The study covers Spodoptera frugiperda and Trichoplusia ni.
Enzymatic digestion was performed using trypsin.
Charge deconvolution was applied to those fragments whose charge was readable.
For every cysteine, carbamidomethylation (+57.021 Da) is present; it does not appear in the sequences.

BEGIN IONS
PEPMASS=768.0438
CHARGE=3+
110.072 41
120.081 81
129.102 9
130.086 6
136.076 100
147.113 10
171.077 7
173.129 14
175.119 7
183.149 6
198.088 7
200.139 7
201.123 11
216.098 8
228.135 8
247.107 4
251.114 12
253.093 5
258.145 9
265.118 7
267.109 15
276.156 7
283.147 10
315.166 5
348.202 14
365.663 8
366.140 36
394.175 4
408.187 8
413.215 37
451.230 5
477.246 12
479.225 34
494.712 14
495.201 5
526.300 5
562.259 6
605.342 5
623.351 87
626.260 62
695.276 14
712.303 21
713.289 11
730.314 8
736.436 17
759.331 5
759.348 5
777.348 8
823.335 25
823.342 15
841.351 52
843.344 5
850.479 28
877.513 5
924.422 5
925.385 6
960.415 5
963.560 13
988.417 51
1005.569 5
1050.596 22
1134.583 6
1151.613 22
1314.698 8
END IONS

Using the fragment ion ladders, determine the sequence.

Converting the precursor at m/z 768.0438 (3+) to neutral mass gives 2301.110 Da.

For the y series, read from the C-terminus and start from water plus a proton (19.018):
y1 147.113: +128.095 = K
y2 276.156: +129.043 = E
y3 413.215: +137.059 = H
y4 526.300: +113.085 = L/I
y5 623.351: +97.051 = P
y6 736.436: +113.085 = L/I
y7 850.479: +114.043 = N
y8 963.560: +113.081 = L/I
y9 1050.596: +87.036 = S
y11 1314.698: +264.102 = possibly T + Y (order not shown)
Gap between the last y ion and the whole peptide (MH+): 987.42 = an unresolved gap

For the b series, read from the N-terminus and start from a proton (1.007):
b2 251.114: +250.107 = possibly S + Y (order not shown)
b3 366.140: +115.026 = D
b4 479.225: +113.085 = L/I
b5 626.260: +147.035 = M(+15.99)
b6 713.289: +87.029 = S
b7 841.351: +128.062 = Q
b8 988.417: +147.066 = F

Reading, N- to C-terminus: <250.107>DLM(ox)SQF<264.102>SLNLPLHEK (unresolved stretches are given as masses). Any L could be I.

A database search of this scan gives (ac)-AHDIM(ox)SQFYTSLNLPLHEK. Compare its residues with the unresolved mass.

The gap of 250.107 is (ac)-AH, calculated 250.107.
The gap of 264.102 is YT, calculated 264.111.
The peptide's calculated mass is 2301.110 Da.

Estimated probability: 0.99
Explained peaks:
mz,ion
110.072,immonium H
120.081,immonium F
129.102,y1-H2O
130.086,y1-NH3
136.076,immonium Y
147.113,y1
173.129,internal SL-CO
198.088,internal SQ-H2O
200.139,internal LN-CO
201.123,internal SL
216.098,internal SQ
228.135,internal LN
247.107,internal YT-H2O
251.114,b2
253.093,internal HD
258.145,y2-H2O
265.118,internal YT
267.109,internal HE
276.156,y2
315.166,internal SLN
348.202,internal PLH
366.140,b3
413.215,y3
451.230,a4
477.246,internal PLHE
479.225,b4
494.712,b8²⁺
526.300,y4
562.259,b5-CH4SO
605.342,y5-H2O
623.351,y5
626.260,b5
695.276,b6-H2O
713.289,b6
736.436,y6
777.348,b7-CH4SO
823.342,b7-H2O
841.351,b7
850.479,y7
924.422,b8-CH4SO
963.560,y8
988.417,b8
1050.596,y9
1314.698,y11